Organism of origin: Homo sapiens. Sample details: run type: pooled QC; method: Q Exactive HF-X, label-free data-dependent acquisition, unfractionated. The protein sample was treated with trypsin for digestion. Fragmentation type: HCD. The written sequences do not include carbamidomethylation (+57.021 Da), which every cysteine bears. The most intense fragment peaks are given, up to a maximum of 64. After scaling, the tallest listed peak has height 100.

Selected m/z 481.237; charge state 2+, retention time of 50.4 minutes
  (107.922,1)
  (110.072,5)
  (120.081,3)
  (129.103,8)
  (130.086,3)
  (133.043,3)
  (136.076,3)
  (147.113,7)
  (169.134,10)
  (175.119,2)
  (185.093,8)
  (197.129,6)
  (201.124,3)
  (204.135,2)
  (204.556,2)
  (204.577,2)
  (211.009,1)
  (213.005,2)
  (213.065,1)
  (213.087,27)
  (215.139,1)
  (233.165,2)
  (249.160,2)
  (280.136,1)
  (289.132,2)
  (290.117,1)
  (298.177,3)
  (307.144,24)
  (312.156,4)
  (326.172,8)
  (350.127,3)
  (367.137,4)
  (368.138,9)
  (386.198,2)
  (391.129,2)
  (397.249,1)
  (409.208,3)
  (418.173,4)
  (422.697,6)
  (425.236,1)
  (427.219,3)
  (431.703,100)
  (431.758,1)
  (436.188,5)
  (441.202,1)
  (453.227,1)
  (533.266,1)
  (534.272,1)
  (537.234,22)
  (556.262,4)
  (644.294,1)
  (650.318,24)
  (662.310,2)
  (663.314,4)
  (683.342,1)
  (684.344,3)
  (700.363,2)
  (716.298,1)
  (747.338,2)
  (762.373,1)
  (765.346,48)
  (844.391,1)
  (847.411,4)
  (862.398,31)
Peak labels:
y1-H2O 129.10
y1-NH3 130.09
Imm-C(cam) 133.04
y1 147.11
a2 169.13
int. PD-CO 185.09
b2 197.13
int. PD 213.09
int. IT 215.14
y2-H2O 289.13
y2-NH3 290.12
y2 307.14
b3 312.16
int. PDI 326.17
int. TEC 391.13
y3-H2O 418.17
y7-H2O^2+ 422.70
b4 425.24
int. PDIT 427.22
y7^2+ 431.70
y3 436.19
y4 537.23
int. PDITE 556.26
y5 650.32
y6-H2O 747.34
y6 765.35
y7-H2O 844.39
y7 862.40
Suggested sequence: VPDITECK 0.99
Mods: only the fixed ones
Calculated monoisotopic mass: 960.4586 Da
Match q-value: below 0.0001
Taxon: Homo sapiens
Measured neutral mass: 960.459 Da
Residues whose order the peaks leave open: none